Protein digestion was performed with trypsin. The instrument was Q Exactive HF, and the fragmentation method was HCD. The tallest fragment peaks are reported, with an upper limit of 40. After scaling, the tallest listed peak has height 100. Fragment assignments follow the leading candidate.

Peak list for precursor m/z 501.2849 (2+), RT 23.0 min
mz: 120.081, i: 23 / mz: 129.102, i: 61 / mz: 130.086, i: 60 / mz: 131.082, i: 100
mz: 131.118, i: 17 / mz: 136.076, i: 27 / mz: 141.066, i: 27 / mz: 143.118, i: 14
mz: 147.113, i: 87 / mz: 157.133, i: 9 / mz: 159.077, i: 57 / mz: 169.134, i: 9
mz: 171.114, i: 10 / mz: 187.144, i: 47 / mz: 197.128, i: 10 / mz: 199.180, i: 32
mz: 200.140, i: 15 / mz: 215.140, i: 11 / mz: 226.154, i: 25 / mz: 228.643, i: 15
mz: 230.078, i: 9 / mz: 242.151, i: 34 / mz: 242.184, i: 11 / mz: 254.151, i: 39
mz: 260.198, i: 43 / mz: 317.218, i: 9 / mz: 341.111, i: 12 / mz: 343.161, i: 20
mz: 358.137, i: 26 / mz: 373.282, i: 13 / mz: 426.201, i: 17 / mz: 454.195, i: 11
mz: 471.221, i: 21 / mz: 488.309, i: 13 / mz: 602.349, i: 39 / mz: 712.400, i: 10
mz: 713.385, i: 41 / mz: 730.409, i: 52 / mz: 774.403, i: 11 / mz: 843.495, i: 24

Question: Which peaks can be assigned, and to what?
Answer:
147.113 → y1
260.198 → y2
373.282 → y3
488.309 → y4
602.349 → y5
730.409 → y6
843.495 → y7
159.077 → b2
129.102 → y1-H2O
130.086 → y1-NH3
712.400 → y6-H2O
713.385 → y6-NH3
141.066 → b2-H2O
254.151 → b3-H2O
131.082 → a2
187.144 → internal TI-CO
197.128 → internal TI-H2O
215.140 → internal TI
230.078 → internal ND
242.151 → internal IQ
343.161 → internal NDI
358.137 → internal QND
471.221 → internal IQND

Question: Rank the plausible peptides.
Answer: GTIQNDILK
Posterior probability: 99%

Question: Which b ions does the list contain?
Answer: b2.

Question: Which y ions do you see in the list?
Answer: y1, y2, y3, y4, y5, y6 and y7.